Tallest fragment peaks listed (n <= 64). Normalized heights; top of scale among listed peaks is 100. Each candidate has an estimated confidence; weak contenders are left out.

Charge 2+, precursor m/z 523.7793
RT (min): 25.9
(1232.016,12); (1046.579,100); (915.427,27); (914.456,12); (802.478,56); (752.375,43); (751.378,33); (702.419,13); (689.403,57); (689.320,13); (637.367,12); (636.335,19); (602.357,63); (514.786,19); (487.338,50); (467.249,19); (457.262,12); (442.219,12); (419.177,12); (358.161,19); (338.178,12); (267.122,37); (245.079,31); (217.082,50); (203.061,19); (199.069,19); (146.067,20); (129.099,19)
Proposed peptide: DELSDALKR
Assignment confidence: 0.99
Alternatives: none
Mods: none
Elemental formula: C43H75N13O17
Theoretical neutral mass: 1045.5404 Da
Precursor error: +3.5 ppm
Intensity explained: 42%
Bonds covered: 4 of 8
Neutral mass: 1045.544 Da
Stretches of unproven order: D1-E2, A6-R9
Fragment annotation: 217.082: a2, 245.079: b2, 358.161: b3, 457.262: y8-H2O++, 487.338: y4, 602.357: y5, 689.403: y6, 802.478: y7

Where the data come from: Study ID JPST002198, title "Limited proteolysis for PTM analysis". The protein sample was treated with trypsin for digestion. Which instrument? TripleTOF 5600.